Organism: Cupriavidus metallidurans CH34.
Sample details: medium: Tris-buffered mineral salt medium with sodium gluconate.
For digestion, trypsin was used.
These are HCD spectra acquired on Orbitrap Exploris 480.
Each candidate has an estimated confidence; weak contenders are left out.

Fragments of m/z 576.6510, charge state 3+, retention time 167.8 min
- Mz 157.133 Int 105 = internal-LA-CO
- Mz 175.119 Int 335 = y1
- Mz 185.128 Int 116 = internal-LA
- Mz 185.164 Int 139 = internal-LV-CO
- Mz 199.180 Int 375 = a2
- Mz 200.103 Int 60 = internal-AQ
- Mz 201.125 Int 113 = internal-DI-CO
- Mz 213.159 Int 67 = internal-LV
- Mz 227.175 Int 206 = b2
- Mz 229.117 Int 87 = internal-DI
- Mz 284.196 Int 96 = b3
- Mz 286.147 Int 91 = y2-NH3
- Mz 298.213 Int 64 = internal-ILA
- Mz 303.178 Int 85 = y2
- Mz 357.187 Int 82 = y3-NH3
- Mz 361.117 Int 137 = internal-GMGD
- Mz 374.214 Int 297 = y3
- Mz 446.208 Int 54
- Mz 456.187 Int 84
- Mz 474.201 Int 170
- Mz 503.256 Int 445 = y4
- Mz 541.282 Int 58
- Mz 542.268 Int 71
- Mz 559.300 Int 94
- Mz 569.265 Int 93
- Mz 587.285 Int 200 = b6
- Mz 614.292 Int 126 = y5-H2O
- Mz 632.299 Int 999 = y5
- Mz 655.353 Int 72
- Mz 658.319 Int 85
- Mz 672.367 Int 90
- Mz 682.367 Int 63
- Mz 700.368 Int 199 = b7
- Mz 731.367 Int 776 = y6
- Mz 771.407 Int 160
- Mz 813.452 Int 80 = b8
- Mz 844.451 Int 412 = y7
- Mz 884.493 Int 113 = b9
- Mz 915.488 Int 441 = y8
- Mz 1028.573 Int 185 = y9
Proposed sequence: ILGMGDILALVEEAQR
How sure: almost certain
Other contenders: none
Mods: none
Elemental formula: C75H130N20O24S
Calculated monoisotopic mass: 1726.9288 Da
Explained intensity: 85%
Taxon: Cupriavidus metallidurans